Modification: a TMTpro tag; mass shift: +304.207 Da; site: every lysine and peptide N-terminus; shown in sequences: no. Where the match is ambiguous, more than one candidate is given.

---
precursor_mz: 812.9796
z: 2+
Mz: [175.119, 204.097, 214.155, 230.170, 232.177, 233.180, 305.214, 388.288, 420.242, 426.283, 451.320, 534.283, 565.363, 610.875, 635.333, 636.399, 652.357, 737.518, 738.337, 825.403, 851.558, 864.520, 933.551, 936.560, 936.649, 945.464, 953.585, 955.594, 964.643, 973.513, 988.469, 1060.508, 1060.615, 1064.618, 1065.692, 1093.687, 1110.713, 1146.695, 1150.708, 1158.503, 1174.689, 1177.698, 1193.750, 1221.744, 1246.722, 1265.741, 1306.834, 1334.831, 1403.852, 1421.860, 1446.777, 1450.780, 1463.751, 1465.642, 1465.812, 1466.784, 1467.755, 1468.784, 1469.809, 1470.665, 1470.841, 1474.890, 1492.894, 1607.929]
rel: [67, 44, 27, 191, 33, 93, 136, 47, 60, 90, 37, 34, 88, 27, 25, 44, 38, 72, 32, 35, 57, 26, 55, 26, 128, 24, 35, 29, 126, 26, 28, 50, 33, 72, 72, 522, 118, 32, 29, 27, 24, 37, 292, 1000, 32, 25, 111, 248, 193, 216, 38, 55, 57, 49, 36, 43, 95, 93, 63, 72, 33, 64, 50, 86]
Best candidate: KNLEQISAN - very high, 99%
Calculated monoisotopic mass: 1623.9441 Da; Precursor mass error: +0.3 ppm; Intensity explained: 58%; Cleavages seen: 8 of 8; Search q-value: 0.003; Neutral mass: 1623.945 Da; Peptide ends: one end was not made by the enzyme
Assigned peaks:
- b5, 1221.744
- b4, 1093.687
- a5, 1193.750
- b6, 1334.831
- b7, 1421.860
- b7-H2O, 1403.852
- whole tag, 305.214
- a3, 936.649
- b3, 964.643
- a6, 1306.834
- a4, 1065.692
- b1, 737.518
- b8-H2O, 1474.890
- b2, 851.558
- b8, 1492.894
- y2, 204.097

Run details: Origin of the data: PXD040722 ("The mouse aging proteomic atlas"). The analysed material came from Mus musculus. Sample conditions: strain: C57BL/6J; genotype: wild type; mixed in run: ages 6, 15, 24 and 30 months. Digestion protease: trypsin. Spectra were acquired on Orbitrap Fusion Lumos.